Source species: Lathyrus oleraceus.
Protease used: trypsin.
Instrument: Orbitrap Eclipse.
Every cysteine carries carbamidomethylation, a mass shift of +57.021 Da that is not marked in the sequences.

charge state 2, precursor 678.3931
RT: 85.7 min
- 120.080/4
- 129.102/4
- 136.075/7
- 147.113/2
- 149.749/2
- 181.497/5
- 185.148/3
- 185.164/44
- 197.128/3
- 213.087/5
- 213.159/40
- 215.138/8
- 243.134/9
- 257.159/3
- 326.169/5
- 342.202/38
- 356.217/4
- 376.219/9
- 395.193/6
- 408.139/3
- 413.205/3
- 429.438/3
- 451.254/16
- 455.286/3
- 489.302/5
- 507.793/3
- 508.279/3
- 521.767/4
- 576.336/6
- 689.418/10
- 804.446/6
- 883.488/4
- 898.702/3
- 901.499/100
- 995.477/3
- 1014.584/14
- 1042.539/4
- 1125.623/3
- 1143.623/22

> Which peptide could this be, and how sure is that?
{"VLELPDISLTQK": 0.99}

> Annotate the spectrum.
y1-H2O: 129.102
y1: 147.113
a2: 185.164
internal LT-H2O: 197.128
internal PD: 213.087
b2: 213.159
internal LT: 215.138
internal LE: 243.134
y2-H2O: 257.159
internal LPD: 326.169
b3: 342.202
internal LEL: 356.217
y3: 376.219
internal PDIS: 413.205
y8^2: 451.254
b4: 455.286
y4: 489.302
y9^2: 507.793
y5: 576.336
y6: 689.418
y7: 804.446
y8-H2O: 883.488
y8: 901.499
y9: 1014.584
y10-H2O: 1125.623
y10: 1143.623